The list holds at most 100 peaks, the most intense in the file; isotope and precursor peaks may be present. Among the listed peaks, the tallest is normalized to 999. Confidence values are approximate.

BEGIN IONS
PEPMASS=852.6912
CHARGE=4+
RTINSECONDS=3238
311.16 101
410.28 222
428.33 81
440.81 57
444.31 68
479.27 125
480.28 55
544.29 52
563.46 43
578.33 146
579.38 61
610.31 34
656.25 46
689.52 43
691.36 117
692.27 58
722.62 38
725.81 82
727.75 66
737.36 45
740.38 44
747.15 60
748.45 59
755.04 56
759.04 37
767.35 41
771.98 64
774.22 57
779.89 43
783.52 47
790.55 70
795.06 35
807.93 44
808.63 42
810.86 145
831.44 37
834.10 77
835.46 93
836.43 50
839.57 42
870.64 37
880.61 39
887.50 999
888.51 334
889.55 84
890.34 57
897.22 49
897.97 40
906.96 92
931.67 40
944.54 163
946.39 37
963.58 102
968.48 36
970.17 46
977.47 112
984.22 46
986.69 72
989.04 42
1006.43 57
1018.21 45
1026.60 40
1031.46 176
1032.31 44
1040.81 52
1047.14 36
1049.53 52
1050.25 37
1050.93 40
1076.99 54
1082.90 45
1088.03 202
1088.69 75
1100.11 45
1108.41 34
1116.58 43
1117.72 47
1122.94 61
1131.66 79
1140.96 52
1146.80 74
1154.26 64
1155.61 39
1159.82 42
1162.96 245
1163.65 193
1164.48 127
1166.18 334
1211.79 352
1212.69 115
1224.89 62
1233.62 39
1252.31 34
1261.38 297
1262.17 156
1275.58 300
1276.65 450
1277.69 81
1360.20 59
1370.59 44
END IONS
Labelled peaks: 479.27 = y4, 480.28 = y4 13C, 544.29 = b4-H2O, 578.33 = y5, 579.38 = y5 13C, 691.36 = y6, 692.27 = y6 13C, 725.81 = b18³⁺, 790.55 = y7, 887.50 = y8, 888.51 = y8 13C, 931.67 = y16²⁺, 944.54 = b24³⁺, 977.47 = b8, 986.69 = y9, 1031.46 = b17²⁺, 1088.03 = b18²⁺ or b28³⁺, 1131.66 = b19²⁺, 1163.65 = a10, 1211.79 = b20²⁺, 1233.62 = y11, 1261.38 = b21²⁺
Call: RFEETGQELTELLEEEKLSC(+57.02)VPVLVFANK - very strong, 99%
Modified residues: carbamidomethylation on C20 | Chemical formula: C151H243N37O50S | Monoisotopic mass: 3406.7330 Da | Mass error: +0.8 ppm | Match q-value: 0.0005 | From protein: ADP-ribosylation factor-like protein 3 (Arl3, P37996) | Residues: 99-127 | Organism: Rattus norvegicus | Observed mass: 3406.736 Da | Order taken from the database: R1-E8, L9-L13, E14-K17, F26-K29

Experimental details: The sample under study is from Rattus norvegicus. Experimental condition: strain: Brown Norway; material: retina. Proteolytic enzyme: trypsin. Acquisition instrument: LTQ Orbitrap Velos. Fragments were measured at unit resolution, so match them within 0.5 m/z.